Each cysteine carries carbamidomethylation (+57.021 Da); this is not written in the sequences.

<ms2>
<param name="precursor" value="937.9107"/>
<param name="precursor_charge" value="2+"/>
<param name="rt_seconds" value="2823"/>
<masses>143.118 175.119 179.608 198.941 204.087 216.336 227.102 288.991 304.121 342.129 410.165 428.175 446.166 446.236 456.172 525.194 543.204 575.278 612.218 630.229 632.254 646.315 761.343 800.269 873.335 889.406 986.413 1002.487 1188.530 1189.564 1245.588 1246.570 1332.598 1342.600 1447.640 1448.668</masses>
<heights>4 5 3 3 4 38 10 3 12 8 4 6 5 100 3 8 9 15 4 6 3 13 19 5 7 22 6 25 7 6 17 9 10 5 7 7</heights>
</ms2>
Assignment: SGGPEDSGWLQDAEPSSR
ID confidence: almost certain, 99%
Also possible: none in contention
PTMs: none
Formula: C77H115N23O32
Calculated monoisotopic mass: 1873.8078 Da
Precursor error: -0.5 ppm
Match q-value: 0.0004
Neutral mass: 1873.807 Da
Stretches of unproven order: S1-E5, G8-W9, P15-S17
Interpreted peaks: y1 175.119, int PE 227.102, int PED 342.129, b5-H2O 410.165, b5 428.175, int DSGW 446.166, y4 446.236, b6-H2O 525.194, b6 543.204, y5 575.278, b7-H2O 612.218, b7 630.229, y6 646.315, y7 761.343, b9 873.335, y8 889.406, b10 986.413, y9 1002.487, y11 1245.588, y12 1332.598, y13 1447.640

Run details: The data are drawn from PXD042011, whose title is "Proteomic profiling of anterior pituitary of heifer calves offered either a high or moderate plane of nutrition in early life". Source species: Bos taurus. Sample details: material: anterior pituitary; time: 21 weeks of age. The protease used was trypsin. The fragmentation method was HCD, and the measurements were made on Q Exactive HF.